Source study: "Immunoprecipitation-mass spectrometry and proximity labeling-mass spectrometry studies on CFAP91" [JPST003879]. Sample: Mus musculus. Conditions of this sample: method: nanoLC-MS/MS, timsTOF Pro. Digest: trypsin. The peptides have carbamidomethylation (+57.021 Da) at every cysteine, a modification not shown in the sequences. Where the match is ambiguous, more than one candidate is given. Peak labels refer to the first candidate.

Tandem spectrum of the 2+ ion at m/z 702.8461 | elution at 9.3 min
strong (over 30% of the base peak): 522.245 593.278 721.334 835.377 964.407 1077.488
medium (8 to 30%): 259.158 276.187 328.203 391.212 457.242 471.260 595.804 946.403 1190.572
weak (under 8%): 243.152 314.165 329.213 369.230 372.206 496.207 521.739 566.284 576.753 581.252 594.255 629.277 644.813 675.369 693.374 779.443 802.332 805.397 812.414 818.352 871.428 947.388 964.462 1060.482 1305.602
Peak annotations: 593.278 (y5+); 721.334 (y6+); 835.377 (y7+); 964.407 (y8+); 1077.488 (y9+); 1190.572 (y10+); 595.804 (y10++); 1305.602 (y11+); 812.414 (b7+); 818.352 (y7-NH3+); 946.403 (y8-H2O+); 947.388 (y8-NH3+); 1060.482 (y9-NH3+)
Peptide candidates: {"VDILENQAMDTR": 0.99}
Formula: C57H97N17O22S
Mass error: +4.4 ppm
Source protein: Glutathione S-transferase Mu 2 (Gstm2, P15626)
Protein's organism: Mus musculus
Observed mass: 1403.678 Da
Residues the ladder does not order: A8-R12